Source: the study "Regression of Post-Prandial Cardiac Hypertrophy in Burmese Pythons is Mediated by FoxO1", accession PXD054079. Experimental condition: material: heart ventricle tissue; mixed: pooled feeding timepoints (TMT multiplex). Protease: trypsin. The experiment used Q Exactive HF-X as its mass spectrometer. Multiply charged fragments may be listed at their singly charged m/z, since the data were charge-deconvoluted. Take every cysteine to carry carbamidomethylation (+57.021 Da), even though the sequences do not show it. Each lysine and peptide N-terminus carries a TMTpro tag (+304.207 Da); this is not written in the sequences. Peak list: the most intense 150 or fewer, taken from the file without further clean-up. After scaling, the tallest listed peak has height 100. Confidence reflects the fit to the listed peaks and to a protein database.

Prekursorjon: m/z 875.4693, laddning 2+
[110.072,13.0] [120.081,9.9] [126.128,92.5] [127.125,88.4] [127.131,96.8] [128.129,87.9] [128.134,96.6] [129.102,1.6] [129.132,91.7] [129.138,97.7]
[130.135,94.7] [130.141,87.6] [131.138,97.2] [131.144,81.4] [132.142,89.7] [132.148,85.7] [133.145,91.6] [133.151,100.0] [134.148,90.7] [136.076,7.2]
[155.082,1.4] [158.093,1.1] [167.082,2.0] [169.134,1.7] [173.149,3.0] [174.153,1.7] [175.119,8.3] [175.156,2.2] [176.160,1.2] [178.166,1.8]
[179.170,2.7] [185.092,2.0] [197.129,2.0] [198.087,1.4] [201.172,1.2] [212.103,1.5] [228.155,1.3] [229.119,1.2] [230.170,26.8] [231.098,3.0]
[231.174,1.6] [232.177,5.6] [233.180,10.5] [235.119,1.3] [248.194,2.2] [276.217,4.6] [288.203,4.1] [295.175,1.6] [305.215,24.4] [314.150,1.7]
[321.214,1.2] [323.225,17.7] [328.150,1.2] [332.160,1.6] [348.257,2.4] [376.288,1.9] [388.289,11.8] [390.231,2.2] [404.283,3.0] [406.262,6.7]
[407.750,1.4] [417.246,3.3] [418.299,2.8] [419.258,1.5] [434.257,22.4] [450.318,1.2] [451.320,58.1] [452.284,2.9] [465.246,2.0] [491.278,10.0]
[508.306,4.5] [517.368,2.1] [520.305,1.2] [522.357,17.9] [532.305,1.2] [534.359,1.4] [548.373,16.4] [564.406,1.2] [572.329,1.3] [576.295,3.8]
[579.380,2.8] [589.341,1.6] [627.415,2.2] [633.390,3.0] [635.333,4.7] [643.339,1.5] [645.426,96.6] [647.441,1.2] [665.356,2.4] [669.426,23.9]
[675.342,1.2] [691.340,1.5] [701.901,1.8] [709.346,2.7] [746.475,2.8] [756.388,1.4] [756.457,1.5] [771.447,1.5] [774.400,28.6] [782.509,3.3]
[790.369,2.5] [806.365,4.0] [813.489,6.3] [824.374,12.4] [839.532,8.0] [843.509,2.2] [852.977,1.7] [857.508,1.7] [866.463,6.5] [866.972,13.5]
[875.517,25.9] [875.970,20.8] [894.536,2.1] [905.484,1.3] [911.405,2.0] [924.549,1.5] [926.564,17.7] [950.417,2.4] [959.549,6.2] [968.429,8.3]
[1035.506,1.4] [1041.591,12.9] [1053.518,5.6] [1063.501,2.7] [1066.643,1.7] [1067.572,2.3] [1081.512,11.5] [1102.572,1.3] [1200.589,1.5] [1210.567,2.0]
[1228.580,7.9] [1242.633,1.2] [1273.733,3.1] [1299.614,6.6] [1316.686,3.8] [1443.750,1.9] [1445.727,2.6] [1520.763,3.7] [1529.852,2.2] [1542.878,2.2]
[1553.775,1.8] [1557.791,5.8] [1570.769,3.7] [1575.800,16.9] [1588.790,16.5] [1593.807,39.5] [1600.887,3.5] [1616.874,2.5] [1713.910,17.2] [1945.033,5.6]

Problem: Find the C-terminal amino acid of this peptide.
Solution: K, that is, lysine.

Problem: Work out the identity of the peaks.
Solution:
- y1 +K, 451.320
- y2 +A, 522.357
- y3 +F, 669.426
- y4 +I, 782.509
- y5 +G, 839.532
- y6 +S, 926.564
- y7 +D, 1041.591
- y9 +GW(diox), 1316.686
- b1 +E, 434.257
- b2 +G, 491.278
- b3 +W(diox), 709.346
- b4 +D, 824.374
- b5 +S, 911.405
- b6 +G, 968.429
- b7 +I, 1081.512
- b8 +F, 1228.580
- b9 +A, 1299.614
- y8-NH3, 1242.633
- b3-H2O, 691.340
- b4-H2O, 806.365
- b6-H2O, 950.417
- b7-H2O, 1063.501
- b8-H2O, 1210.567
- a1, 406.262
- a7, 1053.518
- a8, 1200.589
- precursor-H2O++, 866.463
- imm F, 120.081
- whole tag, 305.215
- reporter ion, 126.128
- reporter ion, 127.125
- reporter ion, 127.131
- reporter ion, 128.129
- reporter ion, 128.134
- reporter ion, 129.132
- reporter ion, 129.138
- reporter ion, 130.135
- reporter ion, 130.141
- reporter ion, 131.138
- reporter ion, 131.144
- reporter ion, 132.142
- reporter ion, 132.148
- reporter ion, 133.145
- reporter ion, 133.151
- reporter ion, 134.148

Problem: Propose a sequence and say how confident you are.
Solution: EGW(diox)DSGIFAK 0.90

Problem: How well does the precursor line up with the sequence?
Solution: With a calculated m/z of 875.4688, the error comes to +0.6 ppm.

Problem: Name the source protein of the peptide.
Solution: acetyl-CoA C-acetyltransferase (ACAT1, A0A9F2R6Q9), residues 212 to 221.

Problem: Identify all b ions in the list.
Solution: b1, b2, b3, b4, b5, b6, b7, b8 and b9.